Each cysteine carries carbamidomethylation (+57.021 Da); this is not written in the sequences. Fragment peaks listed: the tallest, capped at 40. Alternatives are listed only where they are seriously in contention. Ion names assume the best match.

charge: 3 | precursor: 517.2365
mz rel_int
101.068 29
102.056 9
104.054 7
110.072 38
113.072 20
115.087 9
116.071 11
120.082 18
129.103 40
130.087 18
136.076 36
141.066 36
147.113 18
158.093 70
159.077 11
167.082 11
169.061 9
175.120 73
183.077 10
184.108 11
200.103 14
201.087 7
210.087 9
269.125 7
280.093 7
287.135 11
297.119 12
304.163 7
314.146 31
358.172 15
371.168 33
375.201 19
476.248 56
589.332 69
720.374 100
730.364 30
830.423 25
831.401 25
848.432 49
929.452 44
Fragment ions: 175.12 y1+ +R, 730.36 y6+, 159.08 b2+ +TG, 158.09 y1-NH3+, 141.07 b2-H2O+, 104.05 immonium M, 110.07 immonium H, 136.08 immonium Y
Matches:
1. TGSPM[+15.9949]CGIPYHASR	0.60

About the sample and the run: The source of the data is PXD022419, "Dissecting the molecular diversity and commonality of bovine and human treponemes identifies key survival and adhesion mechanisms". Sample details: organism: Treponema sp. T19; material: cell pellet. For digestion, trypsin was used. Source instrument: Q Exactive.